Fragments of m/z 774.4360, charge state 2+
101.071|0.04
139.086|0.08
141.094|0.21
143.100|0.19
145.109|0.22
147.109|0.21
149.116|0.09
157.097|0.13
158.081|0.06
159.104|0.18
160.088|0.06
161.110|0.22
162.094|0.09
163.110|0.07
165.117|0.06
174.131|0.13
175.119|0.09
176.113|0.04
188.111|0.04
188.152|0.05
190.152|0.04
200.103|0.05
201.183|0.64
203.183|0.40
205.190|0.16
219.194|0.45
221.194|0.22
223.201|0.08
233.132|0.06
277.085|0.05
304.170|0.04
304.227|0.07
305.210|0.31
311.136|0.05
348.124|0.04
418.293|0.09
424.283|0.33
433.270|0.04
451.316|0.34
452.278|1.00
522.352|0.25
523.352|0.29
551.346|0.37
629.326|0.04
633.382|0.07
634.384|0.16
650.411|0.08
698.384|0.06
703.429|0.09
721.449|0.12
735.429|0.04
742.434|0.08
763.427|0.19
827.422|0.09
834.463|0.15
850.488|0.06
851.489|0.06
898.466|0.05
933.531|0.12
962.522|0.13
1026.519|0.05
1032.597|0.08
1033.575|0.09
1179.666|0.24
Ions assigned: 451.316 -> y1 +K(itraq8) | 522.352 -> y2 +A | 650.411 -> y3 +Q | 721.449 -> y4 +A | 850.488 -> y5 +E | 452.278 -> b1 +(itraq8)-F | 551.346 -> b2 +V | 698.384 -> b3 +M(ox) | 827.422 -> b4 +E | 898.466 -> b5 +A | 1026.519 -> b6 +Q | 633.382 -> y3-NH3 | 933.531 -> y6-CH4SO | 1032.597 -> y7-CH4SO | 634.384 -> b3-CH4SO | 763.427 -> b4-CH4SO | 834.463 -> b5-CH4SO | 962.522 -> b6-CH4SO | 424.283 -> a1 | 523.352 -> a2 | 742.434 -> p-CH4SO^2+ | 101.071 -> imm Q | 305.210 -> tag ion | 851.489 -> y5 13C
Candidate: (itraq8)-FVM(ox)EAQAK(itraq8) (confidence 0.99)
Modifications: an iTRAQ 8-plex tag on the N-terminus, oxidation on M3 and an iTRAQ 8-plex tag on K8; Chemical formula: C55[13C]14H114N16[15N]2O19S; Organism: Phaeodactylum tricornutum

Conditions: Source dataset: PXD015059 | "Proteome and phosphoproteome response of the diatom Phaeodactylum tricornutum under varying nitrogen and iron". The biological material was derived from Phaeodactylum tricornutum. Sample details: material: cells. Proteins were proteolysed with trypsin. Mass spectrometer used: LTQ Orbitrap Velos.